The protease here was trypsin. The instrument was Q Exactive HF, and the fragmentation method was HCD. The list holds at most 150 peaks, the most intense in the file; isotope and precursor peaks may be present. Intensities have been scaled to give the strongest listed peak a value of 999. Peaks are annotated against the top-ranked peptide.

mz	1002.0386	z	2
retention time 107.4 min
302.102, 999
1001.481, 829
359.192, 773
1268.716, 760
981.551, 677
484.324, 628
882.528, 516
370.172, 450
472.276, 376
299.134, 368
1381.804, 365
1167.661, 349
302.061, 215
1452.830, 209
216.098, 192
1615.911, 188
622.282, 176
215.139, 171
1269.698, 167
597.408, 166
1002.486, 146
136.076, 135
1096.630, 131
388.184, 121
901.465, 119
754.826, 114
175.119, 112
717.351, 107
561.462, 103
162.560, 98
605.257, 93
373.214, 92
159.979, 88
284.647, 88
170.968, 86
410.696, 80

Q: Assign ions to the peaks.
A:
359.192: y(3)+ +PDK
472.276: y(4)+ +L
882.528: y(8)+
1096.630: y(10)+ +DV
1167.661: y(11)+ +A
1268.716: y(12)+ +T
1381.804: y(13)+ +L
1452.830: y(14)+ +A
216.098: b(2)+ +NT
388.184: b(4)+ +TA
622.282: b(6)+ +YA
299.134: b(3)-H2O+
370.172: b(4)-H2O+
605.257: b(6)-NH3+
717.351: b(7)-H2O+
215.139: int(LT)
136.076: imm(Y)

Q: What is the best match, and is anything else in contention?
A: NTTAYALTADVPSLILPDK (99%)

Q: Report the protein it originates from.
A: Peptidase M13 (BSQ49_11725, A0A3Q8CTP1, Liquorilactobacillus hordei), residues 134 to 152.

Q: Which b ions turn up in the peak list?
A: b2, b4 and b6.

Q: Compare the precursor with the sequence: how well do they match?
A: The calculated m/z equals 1002.0384; accordingly, the error equals +0.2 ppm.